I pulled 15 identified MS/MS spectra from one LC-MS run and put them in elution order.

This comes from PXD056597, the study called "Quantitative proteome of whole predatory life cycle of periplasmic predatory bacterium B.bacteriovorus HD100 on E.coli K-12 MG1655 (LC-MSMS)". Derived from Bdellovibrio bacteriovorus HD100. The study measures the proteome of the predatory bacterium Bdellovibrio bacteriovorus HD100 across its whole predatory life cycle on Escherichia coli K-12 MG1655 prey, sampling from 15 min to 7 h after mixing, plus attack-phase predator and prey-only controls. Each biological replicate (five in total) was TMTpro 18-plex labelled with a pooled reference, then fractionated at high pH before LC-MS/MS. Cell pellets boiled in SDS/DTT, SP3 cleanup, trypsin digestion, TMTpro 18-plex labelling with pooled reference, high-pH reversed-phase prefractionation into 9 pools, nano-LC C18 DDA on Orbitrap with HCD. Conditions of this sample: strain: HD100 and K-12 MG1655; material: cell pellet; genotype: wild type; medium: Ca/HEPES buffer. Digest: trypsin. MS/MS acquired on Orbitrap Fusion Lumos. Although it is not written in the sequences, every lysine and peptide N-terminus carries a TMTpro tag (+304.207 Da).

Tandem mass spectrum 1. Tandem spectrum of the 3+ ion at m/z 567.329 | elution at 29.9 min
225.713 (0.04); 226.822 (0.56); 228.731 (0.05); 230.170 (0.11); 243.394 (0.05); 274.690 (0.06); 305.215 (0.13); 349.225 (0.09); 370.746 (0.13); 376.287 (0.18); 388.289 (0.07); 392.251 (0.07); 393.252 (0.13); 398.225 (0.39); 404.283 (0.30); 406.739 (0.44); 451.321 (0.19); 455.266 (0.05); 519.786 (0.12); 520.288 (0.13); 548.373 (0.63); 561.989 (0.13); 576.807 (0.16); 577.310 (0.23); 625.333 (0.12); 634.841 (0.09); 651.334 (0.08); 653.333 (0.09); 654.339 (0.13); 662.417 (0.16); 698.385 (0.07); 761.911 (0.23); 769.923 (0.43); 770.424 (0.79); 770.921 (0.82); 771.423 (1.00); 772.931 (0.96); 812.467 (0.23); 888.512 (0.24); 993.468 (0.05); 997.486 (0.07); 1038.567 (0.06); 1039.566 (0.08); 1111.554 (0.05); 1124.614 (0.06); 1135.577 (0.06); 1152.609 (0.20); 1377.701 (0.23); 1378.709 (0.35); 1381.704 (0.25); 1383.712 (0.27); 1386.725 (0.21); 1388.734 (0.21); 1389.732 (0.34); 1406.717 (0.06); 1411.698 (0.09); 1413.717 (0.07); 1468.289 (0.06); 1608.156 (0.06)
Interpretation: VHRDPENPK, probability 99%
Peak identities:
| m/z | ion |
|---|---|
| 274.690 | y2++ |
| 305.215 | tag ion |
| 349.225 | b3++ |
| 376.287 | a1+ |
| 398.225 | b4-NH3++ |
| 404.283 | b1+ |
| 406.739 | b4++ |
| 451.321 | y1+ |
| 455.266 | b5++ |
| 519.786 | b6++ |
| 520.288 | b6++ 13C |
| 548.373 | y2+ |
| 576.807 | b7++ |
| 625.333 | b8++ |
| 662.417 | y3+ |
| 812.467 | b4+ |
| 888.512 | y5+ |
| 1038.567 | b6+ |
| 1039.566 | b6+ 13C |
| 1124.614 | a7+ |
| 1135.577 | b7-NH3+ |
| 1152.609 | b7+ |

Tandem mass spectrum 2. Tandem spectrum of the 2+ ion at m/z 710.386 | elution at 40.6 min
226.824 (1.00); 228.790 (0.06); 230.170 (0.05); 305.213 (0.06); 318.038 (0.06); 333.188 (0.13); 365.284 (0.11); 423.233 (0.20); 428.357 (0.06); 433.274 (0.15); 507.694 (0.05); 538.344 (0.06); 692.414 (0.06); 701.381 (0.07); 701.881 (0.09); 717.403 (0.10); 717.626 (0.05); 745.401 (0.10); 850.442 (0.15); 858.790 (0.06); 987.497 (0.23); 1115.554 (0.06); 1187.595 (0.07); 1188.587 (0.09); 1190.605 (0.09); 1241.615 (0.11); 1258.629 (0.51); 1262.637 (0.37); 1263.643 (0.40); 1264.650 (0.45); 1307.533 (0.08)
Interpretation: QHFQIESAR, probability 98%
Peak identities:
| m/z | ion |
|---|---|
| 305.213 | tag ion |
| 333.188 | y3+ |
| 423.233 | b4++ |
| 433.274 | b1+ |
| 701.381 | p-H2O++ |
| 701.881 | p-H2O++ 13C |
| 717.403 | b3+ |
| 850.442 | y7+ |
| 987.497 | y8+ |

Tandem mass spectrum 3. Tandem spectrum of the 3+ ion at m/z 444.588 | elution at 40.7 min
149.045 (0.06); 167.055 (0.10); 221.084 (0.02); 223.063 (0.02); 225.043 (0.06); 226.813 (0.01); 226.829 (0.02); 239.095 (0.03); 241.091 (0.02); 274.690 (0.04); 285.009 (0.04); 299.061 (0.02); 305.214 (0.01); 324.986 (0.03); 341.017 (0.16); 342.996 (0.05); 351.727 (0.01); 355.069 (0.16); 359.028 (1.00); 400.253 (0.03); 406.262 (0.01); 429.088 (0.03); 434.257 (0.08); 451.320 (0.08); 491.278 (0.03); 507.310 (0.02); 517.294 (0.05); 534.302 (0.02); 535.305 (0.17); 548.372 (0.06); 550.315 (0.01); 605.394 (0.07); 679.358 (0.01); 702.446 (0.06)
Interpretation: SSAEAMK, probability 90%
Peak identities:
| m/z | ion |
|---|---|
| 305.214 | tag ion |
| 451.320 | y1+ |
| 550.315 | b3+ |
| 679.358 | b4+ |

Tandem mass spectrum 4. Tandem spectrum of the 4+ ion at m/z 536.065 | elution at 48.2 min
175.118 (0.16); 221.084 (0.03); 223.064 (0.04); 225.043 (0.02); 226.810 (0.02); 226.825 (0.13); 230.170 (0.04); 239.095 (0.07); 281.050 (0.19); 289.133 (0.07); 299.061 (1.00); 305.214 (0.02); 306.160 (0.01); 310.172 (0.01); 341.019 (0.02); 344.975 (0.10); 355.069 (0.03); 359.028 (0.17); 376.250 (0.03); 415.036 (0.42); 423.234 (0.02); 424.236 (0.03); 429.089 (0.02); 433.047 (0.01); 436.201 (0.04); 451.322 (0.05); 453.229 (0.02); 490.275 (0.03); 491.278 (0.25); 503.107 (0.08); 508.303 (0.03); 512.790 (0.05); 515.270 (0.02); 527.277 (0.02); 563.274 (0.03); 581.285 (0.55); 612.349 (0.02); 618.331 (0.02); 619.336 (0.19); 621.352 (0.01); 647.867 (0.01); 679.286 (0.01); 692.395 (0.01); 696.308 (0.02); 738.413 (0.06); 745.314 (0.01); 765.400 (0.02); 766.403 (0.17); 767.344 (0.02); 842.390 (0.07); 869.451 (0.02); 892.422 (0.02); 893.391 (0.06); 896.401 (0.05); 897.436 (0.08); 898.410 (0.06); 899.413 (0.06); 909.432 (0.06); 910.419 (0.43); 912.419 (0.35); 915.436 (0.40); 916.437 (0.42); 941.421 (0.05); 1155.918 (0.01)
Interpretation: ANEDKGAPDAIK, probability 90%
Peak identities:
| m/z | ion |
|---|---|
| 305.214 | tag ion |
| 376.250 | b1+ |
| 451.322 | y1+ |
| 508.303 | y9+++ |
| 612.349 | b6++ |
| 619.336 | b3+ |
| 647.867 | b7++ |

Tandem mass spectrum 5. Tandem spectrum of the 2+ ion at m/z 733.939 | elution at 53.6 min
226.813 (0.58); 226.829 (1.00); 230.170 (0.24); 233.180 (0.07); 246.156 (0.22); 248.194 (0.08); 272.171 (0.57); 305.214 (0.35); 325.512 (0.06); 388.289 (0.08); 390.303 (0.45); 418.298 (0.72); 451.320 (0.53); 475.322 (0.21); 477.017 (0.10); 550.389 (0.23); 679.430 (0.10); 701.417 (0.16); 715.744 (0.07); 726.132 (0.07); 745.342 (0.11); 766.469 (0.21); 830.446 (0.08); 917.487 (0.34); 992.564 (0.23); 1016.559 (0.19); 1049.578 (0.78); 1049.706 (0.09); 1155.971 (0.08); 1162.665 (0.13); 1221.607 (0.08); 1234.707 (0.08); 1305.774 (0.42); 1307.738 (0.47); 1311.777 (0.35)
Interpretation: IGPESEVK, probability 99%
Peak identities:
| m/z | ion |
|---|---|
| 305.214 | tag ion |
| 390.303 | a1+ |
| 418.298 | b1+ |
| 451.320 | y1+ |
| 475.322 | b2+ |
| 550.389 | y2+ |
| 679.430 | y3+ |
| 701.417 | b4+ |
| 766.469 | y4+ |
| 917.487 | b6+ |
| 992.564 | y6+ |
| 1016.559 | b7+ |
| 1049.578 | y7+ |

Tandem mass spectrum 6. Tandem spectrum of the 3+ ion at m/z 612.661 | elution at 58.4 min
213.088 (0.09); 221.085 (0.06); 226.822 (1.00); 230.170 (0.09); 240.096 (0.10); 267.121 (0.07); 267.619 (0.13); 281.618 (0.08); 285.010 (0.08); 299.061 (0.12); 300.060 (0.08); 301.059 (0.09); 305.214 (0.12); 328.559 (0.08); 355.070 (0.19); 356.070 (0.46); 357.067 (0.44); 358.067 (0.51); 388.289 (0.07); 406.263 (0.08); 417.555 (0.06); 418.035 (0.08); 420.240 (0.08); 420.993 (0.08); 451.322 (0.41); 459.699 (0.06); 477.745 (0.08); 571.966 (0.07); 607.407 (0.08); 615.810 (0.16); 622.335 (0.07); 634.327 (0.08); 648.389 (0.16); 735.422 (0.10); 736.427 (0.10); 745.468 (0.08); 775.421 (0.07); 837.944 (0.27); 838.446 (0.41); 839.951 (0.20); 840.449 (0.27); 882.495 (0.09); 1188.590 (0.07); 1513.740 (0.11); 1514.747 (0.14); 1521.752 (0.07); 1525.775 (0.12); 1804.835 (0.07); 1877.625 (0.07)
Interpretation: TIESFPDGSM(ox)K, probability 90%
Peak identities:
| m/z | ion |
|---|---|
| 305.214 | tag ion |
| 406.263 | b1+ |
| 451.322 | y1+ |
| 477.745 | y6++ |
| 648.389 | b3+ |
| 735.422 | b4+ |
| 882.495 | b5+ |
| 1188.590 | y8+ |

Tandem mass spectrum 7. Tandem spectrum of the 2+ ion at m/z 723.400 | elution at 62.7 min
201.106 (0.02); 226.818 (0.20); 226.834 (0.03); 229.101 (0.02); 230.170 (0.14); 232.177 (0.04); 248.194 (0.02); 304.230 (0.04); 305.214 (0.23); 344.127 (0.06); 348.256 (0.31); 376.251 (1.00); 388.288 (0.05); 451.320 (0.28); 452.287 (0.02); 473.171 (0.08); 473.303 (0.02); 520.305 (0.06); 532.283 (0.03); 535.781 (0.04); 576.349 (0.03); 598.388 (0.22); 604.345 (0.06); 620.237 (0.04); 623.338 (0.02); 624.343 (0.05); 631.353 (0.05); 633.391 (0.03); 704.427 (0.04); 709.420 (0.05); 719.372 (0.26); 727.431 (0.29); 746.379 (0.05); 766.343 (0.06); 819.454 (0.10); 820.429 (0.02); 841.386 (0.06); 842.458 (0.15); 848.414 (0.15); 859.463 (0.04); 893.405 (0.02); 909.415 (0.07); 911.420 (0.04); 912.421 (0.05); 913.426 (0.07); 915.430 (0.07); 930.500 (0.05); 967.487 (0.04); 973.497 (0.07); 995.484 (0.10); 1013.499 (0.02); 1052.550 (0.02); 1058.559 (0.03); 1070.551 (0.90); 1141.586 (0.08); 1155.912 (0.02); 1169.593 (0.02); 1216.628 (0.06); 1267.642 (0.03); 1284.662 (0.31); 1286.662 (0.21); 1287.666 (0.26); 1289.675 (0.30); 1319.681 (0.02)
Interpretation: APMDEFK, probability 99%
Peak identities:
| m/z | ion |
|---|---|
| 201.106 | internal PM-CO |
| 229.101 | internal PM |
| 305.214 | tag ion |
| 344.127 | internal PMD |
| 348.256 | a1+ |
| 376.251 | b1+ |
| 451.320 | y1+ |
| 473.171 | internal PMDE |
| 473.303 | b2+ |
| 535.781 | y6++ |
| 576.349 | a3+ |
| 598.388 | y2+ |
| 604.345 | b3+ |
| 620.237 | internal PMDEF |
| 709.420 | y3-H2O+ |
| 719.372 | b4+ |
| 727.431 | y3+ |
| 842.458 | y4+ |
| 848.414 | b5+ |
| 967.487 | a6+ |
| 973.497 | y5+ |
| 995.484 | b6+ |
| 1052.550 | y6-H2O+ |
| 1070.551 | y6+ |

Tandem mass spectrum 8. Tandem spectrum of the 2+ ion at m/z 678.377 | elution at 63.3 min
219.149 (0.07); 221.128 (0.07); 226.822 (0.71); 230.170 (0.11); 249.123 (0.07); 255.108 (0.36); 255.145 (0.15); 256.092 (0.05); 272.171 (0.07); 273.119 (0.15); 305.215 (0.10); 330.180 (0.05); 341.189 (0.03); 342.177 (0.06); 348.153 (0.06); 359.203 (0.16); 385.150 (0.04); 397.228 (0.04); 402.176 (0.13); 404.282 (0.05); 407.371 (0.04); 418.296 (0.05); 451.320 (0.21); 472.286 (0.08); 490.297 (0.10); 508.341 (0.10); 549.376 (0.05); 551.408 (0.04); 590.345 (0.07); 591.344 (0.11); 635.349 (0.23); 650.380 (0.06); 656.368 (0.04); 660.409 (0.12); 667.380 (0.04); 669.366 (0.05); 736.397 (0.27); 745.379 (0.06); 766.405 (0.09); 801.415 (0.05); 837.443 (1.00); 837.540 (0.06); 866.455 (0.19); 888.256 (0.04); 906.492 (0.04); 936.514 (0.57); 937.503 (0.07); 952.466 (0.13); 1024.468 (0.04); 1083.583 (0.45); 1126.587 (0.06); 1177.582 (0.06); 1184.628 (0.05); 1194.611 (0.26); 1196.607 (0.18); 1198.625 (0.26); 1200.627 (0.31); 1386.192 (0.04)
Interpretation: VGEFEITTR, probability 90%
Peak identities:
| m/z | ion |
|---|---|
| 305.215 | tag ion |
| 359.203 | y3-H2O+ |
| 404.282 | b1+ |
| 472.286 | y4-H2O+ |
| 490.297 | y4+ |
| 590.345 | b3+ |
| 669.366 | p-H2O++ |
| 766.405 | y6+ |
| 866.455 | b5+ |
| 952.466 | y8+ |

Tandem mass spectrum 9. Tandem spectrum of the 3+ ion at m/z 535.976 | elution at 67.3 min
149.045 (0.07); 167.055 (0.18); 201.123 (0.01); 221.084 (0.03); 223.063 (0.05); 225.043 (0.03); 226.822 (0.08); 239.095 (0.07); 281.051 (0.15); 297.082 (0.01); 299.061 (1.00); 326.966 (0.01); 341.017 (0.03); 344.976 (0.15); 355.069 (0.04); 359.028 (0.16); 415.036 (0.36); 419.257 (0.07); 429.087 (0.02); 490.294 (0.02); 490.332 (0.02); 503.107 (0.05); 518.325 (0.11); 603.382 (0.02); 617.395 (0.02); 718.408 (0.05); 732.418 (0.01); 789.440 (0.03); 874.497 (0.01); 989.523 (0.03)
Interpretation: NVVDGVDITTIR, probability 90%
Peak identities:
| m/z | ion |
|---|---|
| 419.257 | b1+ |
| 490.294 | y4+ |
| 490.332 | a2+ |
| 518.325 | b2+ |
| 603.382 | y5+ |
| 617.395 | b3+ |
| 718.408 | y6+ |
| 732.418 | b4+ |
| 789.440 | b5+ |
| 874.497 | y8+ |
| 989.523 | y9+ |

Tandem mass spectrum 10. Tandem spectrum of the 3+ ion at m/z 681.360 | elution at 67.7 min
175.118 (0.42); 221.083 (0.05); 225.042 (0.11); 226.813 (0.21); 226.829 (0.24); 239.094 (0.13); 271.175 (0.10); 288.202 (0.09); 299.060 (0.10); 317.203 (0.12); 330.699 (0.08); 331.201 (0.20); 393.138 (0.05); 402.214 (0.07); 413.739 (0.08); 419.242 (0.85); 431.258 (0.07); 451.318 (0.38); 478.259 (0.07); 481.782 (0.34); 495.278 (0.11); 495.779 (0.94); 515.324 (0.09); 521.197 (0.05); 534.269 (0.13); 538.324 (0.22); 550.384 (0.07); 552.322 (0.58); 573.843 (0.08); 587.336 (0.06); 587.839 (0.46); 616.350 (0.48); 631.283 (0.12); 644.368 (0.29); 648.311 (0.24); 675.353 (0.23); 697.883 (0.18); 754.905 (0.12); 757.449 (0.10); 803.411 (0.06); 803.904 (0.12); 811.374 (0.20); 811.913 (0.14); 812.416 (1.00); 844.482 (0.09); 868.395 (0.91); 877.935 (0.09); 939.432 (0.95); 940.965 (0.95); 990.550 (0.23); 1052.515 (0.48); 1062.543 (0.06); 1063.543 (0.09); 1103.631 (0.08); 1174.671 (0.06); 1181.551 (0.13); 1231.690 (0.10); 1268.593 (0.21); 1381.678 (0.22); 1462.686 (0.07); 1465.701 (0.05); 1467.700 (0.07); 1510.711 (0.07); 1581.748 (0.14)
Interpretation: RAELSELAGYNDMIR, probability 99%
Peak identities:
| m/z | ion |
|---|---|
| 175.118 | y1+ |
| 271.175 | y2-NH3+ |
| 288.202 | y2+ |
| 331.201 | b3++ |
| 393.138 | internal YND |
| 402.214 | y3-NH3+ |
| 419.242 | y3+ |
| 431.258 | b5++ |
| 495.779 | b6++ |
| 515.324 | b2-NH3+ |
| 534.269 | y4+ |
| 552.322 | b7++ |
| 587.839 | b8++ |
| 616.350 | b9++ |
| 631.283 | y5-NH3+ |
| 644.368 | b3-NH3+ |
| 648.311 | y5+ |
| 675.353 | p-H2O+++ |
| 697.883 | b10++ |
| 754.905 | b11++ |
| 757.449 | b4-NH3+ |
| 803.411 | b12-H2O++ |
| 803.904 | b12-NH3++ |
| 811.374 | y6+ |
| 812.416 | b12++ |
| 844.482 | b5-NH3+ |
| 868.395 | y7+ |
| 877.935 | b13++ |
| 939.432 | y8+ |
| 990.550 | b6+ |
| 1052.515 | y9+ |
| 1103.631 | b7+ |
| 1174.671 | b8+ |
| 1181.551 | y10+ |
| 1231.690 | b9+ |
| 1268.593 | y11+ |
| 1381.678 | y12+ |
| 1510.711 | y13+ |
| 1581.748 | y14+ |

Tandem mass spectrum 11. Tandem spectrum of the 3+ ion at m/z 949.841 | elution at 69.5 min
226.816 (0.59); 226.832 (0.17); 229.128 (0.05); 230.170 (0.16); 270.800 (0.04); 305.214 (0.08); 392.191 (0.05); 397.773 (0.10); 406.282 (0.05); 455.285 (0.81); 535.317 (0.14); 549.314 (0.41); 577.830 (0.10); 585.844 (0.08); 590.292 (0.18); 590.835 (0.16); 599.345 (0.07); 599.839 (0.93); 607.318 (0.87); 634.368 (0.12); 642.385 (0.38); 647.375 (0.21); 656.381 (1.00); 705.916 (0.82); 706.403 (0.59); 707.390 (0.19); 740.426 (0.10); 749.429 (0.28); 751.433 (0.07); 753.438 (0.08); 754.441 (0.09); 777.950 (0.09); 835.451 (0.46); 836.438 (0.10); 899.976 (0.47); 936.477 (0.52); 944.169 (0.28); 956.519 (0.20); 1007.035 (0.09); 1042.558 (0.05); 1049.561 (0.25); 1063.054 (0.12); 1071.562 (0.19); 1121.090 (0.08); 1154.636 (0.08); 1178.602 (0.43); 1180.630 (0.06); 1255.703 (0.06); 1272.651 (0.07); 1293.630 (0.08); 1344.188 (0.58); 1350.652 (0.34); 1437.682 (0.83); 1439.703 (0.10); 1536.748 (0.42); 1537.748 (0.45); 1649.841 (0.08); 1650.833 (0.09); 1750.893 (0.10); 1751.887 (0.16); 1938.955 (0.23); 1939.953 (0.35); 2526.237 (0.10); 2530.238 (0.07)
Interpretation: GKDGMTIVSGDEITEVPTYAR, probability 99%
Peak identities:
| m/z | ion |
|---|---|
| 229.128 | y2-NH3+ |
| 305.214 | tag ion |
| 392.191 | y3-NH3+ |
| 397.773 | b2++ |
| 455.285 | b3++ |
| 549.314 | b5++ |
| 590.292 | y5-NH3+ |
| 590.835 | b6-H2O++ |
| 599.839 | b6++ |
| 607.318 | y5+ |
| 647.375 | b7-H2O++ |
| 656.381 | b7++ |
| 705.916 | b8++ |
| 740.426 | b9-H2O++ |
| 749.429 | b9++ |
| 835.451 | b11++ |
| 899.976 | b12++ |
| 936.477 | y8+ |
| 944.169 | p-NH3+++ |
| 956.519 | b13++ |
| 1007.035 | b14++ |
| 1049.561 | y9+ |
| 1063.054 | b15-NH3++ |
| 1071.562 | b15++ |
| 1121.090 | b16++ |
| 1178.602 | y10+ |
| 1293.630 | y11+ |
| 1350.652 | y12+ |
| 1437.682 | y13+ |
| 1536.748 | y14+ |
| 1537.748 | y14+ 13C |
| 1649.841 | y15+ |
| 1650.833 | y15+ 13C |
| 1750.893 | y16+ |
| 1751.887 | y16+ 13C |
| 1938.955 | y18+ |
| 1939.953 | y18+ 13C |

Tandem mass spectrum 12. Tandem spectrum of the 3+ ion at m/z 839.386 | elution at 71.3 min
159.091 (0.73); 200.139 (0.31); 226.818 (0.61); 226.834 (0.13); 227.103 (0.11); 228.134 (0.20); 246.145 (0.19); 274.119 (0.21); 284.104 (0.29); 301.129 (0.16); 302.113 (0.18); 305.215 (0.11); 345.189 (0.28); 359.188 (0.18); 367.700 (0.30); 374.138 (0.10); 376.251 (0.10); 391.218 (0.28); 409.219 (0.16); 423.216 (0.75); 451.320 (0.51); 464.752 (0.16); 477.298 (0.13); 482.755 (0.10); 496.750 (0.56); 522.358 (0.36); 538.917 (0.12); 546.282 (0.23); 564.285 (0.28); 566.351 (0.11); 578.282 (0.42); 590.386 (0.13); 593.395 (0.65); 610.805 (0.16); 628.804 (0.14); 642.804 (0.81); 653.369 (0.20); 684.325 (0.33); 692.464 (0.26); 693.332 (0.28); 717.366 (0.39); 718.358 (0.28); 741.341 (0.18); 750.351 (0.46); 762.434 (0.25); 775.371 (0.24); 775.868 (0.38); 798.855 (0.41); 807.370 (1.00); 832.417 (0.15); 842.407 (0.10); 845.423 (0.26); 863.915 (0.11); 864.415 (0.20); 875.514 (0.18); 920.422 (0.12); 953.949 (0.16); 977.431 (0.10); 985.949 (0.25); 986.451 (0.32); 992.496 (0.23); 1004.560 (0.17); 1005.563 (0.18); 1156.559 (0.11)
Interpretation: M(ox)AGHQFYETNNIEDWNLN, probability 99%
Peak identities:
| m/z | ion |
|---|---|
| 159.091 | immonium W |
| 228.134 | y2-H2O+ |
| 246.145 | y2+ |
| 274.119 | internal DW-CO |
| 301.129 | internal WN |
| 302.113 | internal DW |
| 305.215 | tag ion |
| 359.188 | b4++ |
| 423.216 | b5++ |
| 496.750 | b6++ |
| 578.282 | b7++ |
| 642.804 | b8++ |
| 653.369 | b4-CH4SO+ |
| 684.325 | b9-H2O++ |
| 693.332 | b9++ |
| 717.366 | b4+ |
| 741.341 | b10-H2O++ |
| 750.351 | b10++ |
| 798.855 | b11-NH3++ |
| 807.370 | b11++ |
| 845.423 | b5+ |
| 863.915 | b12++ |
| 864.415 | b12++ 13C |
| 977.431 | b14-NH3++ |
| 985.949 | b14++ |
| 986.451 | b14++ 13C |
| 992.496 | b6+ |
Likely interfering peptide: ATIDGLENM(ox)NSPEMVAAK (3+, m/z 839.10): y1+ 451.320, b2+ 477.298, y2+ 522.358, b3+ 590.386, y3+ 593.395, y4+ 692.464, b5+ 762.434, b6+ 875.514, b7+ 1004.560

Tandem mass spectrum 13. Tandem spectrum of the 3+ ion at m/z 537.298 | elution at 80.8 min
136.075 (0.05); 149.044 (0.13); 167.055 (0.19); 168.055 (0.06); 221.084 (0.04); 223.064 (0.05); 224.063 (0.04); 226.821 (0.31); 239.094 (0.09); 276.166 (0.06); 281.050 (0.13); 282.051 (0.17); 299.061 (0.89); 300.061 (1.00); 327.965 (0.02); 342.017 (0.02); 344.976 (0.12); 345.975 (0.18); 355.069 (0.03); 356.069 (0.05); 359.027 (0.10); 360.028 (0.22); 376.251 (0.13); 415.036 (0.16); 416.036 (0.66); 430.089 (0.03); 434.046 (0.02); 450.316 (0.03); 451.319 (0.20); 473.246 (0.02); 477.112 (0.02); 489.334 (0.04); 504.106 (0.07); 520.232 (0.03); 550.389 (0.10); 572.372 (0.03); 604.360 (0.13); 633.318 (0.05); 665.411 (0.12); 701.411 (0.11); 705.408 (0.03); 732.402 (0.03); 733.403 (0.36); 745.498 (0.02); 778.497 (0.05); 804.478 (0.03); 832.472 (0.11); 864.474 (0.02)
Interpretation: APVEYLLEDTR, probability 90%
Peak identities:
| m/z | ion |
|---|---|
| 136.075 | immonium Y |
| 276.166 | y2+ |
| 376.251 | b1+ |
| 520.232 | y4+ |
| 572.372 | b3+ |
| 633.318 | y5+ |
| 701.411 | b4+ |
| 864.474 | b5+ |

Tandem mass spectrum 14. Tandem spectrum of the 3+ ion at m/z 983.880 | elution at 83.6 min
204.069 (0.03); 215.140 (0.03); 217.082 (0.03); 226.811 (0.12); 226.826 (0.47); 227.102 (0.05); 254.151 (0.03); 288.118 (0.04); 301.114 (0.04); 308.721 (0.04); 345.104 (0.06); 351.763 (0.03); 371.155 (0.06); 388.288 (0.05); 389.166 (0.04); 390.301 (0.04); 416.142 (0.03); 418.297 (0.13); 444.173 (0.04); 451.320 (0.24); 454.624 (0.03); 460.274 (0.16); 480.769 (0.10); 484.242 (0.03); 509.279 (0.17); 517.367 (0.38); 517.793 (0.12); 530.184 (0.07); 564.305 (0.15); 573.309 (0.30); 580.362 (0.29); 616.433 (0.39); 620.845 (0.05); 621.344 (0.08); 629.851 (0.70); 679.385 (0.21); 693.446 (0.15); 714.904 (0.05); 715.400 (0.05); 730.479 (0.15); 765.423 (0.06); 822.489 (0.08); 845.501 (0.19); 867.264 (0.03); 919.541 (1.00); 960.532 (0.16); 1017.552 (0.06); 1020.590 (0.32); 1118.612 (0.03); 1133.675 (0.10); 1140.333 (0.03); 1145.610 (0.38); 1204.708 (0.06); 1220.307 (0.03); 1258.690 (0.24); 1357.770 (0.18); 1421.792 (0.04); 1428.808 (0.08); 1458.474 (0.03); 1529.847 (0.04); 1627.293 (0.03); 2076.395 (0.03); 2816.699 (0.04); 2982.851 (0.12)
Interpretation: LVVNDDGQLVATSEALTPEIEK, probability 99%
Peak identities:
| m/z | ion |
|---|---|
| 215.140 | internal LT |
| 217.082 | internal SE |
| 227.102 | internal PE |
| 288.118 | internal SEA |
| 301.114 | internal DGQ |
| 345.104 | internal NDD |
| 389.166 | internal ATSE |
| 390.301 | a1+ |
| 416.142 | internal DDGQ |
| 418.297 | b1+ |
| 444.173 | internal VNDD |
| 451.320 | y1+ |
| 460.274 | y5++ |
| 517.367 | b2+ |
| 580.362 | y2+ |
| 616.433 | b3+ |
| 693.446 | y3+ |
| 730.479 | b4+ |
| 822.489 | y4+ |
| 845.501 | b5+ |
| 919.541 | y5+ |
| 960.532 | b6+ |
| 1017.552 | b7+ |
| 1020.590 | y6+ |
| 1133.675 | y7+ |
| 1145.610 | b8+ |
| 1204.708 | y8+ |
| 1258.690 | b9+ |
| 1357.770 | b10+ |
| 1428.808 | b11+ |
| 1529.847 | b12+ |

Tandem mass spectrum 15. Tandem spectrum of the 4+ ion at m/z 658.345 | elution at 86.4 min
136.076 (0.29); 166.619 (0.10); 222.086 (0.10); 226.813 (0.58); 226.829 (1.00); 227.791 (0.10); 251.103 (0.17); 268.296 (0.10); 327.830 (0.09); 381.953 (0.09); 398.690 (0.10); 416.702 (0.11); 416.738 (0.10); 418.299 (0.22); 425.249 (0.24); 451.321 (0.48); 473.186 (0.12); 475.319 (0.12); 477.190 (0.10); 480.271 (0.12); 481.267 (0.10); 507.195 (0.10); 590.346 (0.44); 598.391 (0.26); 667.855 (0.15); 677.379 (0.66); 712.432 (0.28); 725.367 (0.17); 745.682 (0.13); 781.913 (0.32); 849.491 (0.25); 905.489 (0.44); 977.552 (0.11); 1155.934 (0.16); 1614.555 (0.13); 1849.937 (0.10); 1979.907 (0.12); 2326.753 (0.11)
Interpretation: IGDSIDYLDDEIQHNFK, probability 99%
Peak identities:
| m/z | ion |
|---|---|
| 136.076 | immonium Y |
| 416.738 | y4-NH3++ |
| 418.299 | b1+ |
| 425.249 | y4++ |
| 451.321 | y1+ |
| 473.186 | internal LDDE |
| 475.319 | b2+ |
| 590.346 | b3+ |
| 598.391 | y2+ |
| 667.855 | y8++ |
| 677.379 | b4+ |
| 712.432 | y3+ |
| 725.367 | y9++ |
| 781.913 | y10++ |
| 849.491 | y4+ |
| 905.489 | b6+ |
| 977.552 | y5+ |